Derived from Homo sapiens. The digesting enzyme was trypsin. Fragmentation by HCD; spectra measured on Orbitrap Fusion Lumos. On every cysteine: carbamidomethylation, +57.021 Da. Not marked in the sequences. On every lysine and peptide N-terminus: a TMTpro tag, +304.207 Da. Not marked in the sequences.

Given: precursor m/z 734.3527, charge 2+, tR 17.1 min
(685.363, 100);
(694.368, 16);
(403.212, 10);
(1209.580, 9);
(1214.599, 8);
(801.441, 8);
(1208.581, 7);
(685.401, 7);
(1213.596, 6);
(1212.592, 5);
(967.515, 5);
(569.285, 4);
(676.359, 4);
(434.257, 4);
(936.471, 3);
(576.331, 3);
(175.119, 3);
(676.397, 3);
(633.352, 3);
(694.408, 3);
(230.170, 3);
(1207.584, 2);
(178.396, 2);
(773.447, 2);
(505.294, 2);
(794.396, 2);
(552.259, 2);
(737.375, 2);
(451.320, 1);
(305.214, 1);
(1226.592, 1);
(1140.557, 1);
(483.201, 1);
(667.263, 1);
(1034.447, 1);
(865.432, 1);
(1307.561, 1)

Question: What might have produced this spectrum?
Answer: EAAGPAPS(ph)PMR
ID confidence: 0.99

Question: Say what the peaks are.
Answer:
prec-H3PO4++: 685.363
y3: 403.212
b6: 801.441
b8-H3PO4: 967.515
y5-H3PO4: 569.285
b1: 434.257
y10-H3PO4: 936.471
b3: 576.331
y1: 175.119
b4: 633.352
a6: 773.447
b2: 505.294
y8-H3PO4: 794.396
y7-H3PO4: 737.375
intact tag: 305.214
y5: 667.263
y10: 1034.447
y9-H3PO4: 865.432

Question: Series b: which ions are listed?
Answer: b1, b2, b3, b4 and b6.

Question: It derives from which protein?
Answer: Cell division cycle protein 20 homolog (CDC20, Q12834), residues 34 to 44.